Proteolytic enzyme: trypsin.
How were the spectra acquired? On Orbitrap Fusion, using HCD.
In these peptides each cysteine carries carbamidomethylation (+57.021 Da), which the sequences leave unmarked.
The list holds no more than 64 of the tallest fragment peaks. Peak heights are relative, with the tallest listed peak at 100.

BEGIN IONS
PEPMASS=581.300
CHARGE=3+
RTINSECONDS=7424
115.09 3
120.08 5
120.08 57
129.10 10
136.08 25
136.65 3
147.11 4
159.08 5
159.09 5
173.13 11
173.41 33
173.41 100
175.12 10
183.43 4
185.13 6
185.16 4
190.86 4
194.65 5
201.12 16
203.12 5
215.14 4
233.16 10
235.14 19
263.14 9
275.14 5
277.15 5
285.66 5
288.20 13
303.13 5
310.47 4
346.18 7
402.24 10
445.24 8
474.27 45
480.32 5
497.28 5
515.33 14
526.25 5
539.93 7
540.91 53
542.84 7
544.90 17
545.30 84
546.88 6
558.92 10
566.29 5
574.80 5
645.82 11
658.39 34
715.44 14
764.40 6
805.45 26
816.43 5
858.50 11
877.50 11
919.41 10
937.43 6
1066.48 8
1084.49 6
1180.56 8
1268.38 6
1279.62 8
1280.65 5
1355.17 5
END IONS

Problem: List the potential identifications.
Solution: VYTVVDEMFLAGEIR
Probability: 99%

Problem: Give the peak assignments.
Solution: y5 = 545.30, immonium F = 120.08, y4 = 474.27, y6 = 658.39, y7 = 805.45, immonium Y = 136.08, a2 = 235.14, int. TV = 201.12, y2 = 288.20, int. TV-CO = 173.13, b8-H2O = 919.41, y1 = 175.12, b2 = 263.14, y11 = 1279.62, y10 = 1180.56, b9-H2O = 1066.48, b4-H2O = 445.24, b3-H2O = 346.18, b9 = 1084.49, b8 = 937.43, int. LA = 185.13

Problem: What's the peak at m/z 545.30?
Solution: The signal at m/z 545.30 corresponds to y5, namely the last 5 residues (AGEIR), charge 1+.

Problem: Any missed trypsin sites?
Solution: The peptide contains none.

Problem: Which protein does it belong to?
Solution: AP-2 complex subunit sigma (AP2S1, P53680), residues 110 to 124.

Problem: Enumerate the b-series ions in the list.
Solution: b2, b8 and b9.